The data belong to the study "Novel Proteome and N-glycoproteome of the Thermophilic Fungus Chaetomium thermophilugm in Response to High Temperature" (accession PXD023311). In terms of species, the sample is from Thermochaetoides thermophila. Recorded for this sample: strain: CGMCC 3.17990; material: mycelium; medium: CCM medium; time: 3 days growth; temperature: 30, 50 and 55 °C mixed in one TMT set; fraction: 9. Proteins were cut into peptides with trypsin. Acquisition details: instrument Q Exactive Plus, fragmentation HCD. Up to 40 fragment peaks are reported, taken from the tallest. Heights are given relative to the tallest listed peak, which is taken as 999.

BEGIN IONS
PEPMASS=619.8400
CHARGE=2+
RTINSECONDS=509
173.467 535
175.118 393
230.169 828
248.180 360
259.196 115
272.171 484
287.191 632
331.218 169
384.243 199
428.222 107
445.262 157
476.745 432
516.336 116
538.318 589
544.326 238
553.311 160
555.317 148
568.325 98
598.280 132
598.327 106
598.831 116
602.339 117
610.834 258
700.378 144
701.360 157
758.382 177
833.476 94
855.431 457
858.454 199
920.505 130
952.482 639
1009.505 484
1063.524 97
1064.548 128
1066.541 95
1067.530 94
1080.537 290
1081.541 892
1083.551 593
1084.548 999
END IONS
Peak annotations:
175.118	y1
701.360	y7
758.382	y8
855.431	y9
428.222	y9++
952.482	y10
476.745	y10++
287.191	b1
384.243	b2
538.318	b4
833.476	b7
920.505	b8
1064.548	b10
259.196	a1
610.834	prec-H2O++
230.169	cleaved tag
Potential peptides:
  [TMT6plex]-GPPGPPTSSGR (prob. 0.99)
Elemental formula: C50[13C]4H88N15[15N]O17; Intensity explained: 44%; Backbone bonds with an ion: 7 of 10; Taxon: Chaetomium thermophilum; Observed mass: 1237.665 Da